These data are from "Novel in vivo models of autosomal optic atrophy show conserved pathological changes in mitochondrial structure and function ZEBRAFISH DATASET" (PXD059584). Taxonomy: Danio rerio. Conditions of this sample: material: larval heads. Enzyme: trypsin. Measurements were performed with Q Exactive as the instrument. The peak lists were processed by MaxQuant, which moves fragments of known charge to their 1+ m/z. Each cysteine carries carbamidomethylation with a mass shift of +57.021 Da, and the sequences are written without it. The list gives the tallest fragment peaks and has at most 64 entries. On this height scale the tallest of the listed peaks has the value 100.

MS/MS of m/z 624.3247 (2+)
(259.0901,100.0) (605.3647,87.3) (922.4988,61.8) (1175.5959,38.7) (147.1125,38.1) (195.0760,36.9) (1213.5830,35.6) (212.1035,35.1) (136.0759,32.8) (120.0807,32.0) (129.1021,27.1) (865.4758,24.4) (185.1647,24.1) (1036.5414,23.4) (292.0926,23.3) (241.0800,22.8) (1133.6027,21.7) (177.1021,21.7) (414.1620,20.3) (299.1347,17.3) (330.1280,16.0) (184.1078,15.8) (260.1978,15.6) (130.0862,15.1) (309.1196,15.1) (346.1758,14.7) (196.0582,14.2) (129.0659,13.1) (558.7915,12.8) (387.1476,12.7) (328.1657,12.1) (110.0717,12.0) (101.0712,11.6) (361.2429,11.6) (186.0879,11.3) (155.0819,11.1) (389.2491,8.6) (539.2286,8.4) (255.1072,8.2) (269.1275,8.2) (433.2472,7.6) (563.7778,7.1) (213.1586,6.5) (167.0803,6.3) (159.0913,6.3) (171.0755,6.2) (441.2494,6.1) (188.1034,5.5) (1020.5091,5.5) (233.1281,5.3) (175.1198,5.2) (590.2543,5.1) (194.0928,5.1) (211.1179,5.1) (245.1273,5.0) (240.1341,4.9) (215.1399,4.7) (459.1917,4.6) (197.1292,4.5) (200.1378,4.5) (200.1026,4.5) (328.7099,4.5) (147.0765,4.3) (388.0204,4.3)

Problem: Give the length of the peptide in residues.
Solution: Residues: 11.

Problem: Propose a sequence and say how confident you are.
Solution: NPNGPYPFTLK, high

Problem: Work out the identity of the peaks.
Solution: 605.3647 = y5, 922.4988 = y8, 147.1125 = y1, 195.0760 = b2-17, 212.1035 = b2, 136.0759 = immonium Y, 120.0807 = immonium F, 129.1021 = y1-18, 865.4758 = y7, 1036.5414 = y9, 1133.6027 = y10, 184.1078 = a2, 260.1978 = y2, 130.0862 = y1-17, 309.1196 = b3-17, 346.1758 = internal PFT, 558.7915 = y10-17^2, 328.1657 = internal PFT-18, 361.2429 = y3, 155.0819 = internal GP, 433.2472 = y7^2, 194.0928 = b2-18, 245.1273 = internal PF, 215.1399 = internal TL, 197.1292 = internal TL-18

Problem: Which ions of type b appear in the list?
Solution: b2.

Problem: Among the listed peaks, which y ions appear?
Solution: y1, y2, y3, y5, y7, y8, y9 and y10.

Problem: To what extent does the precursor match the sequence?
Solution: Against the calculated m/z of 624.3246, the error is +0.2 ppm.

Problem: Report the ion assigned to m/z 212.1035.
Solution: Identity of m/z 212.1035: b2 - the first 2 residues (NP), charge 1+.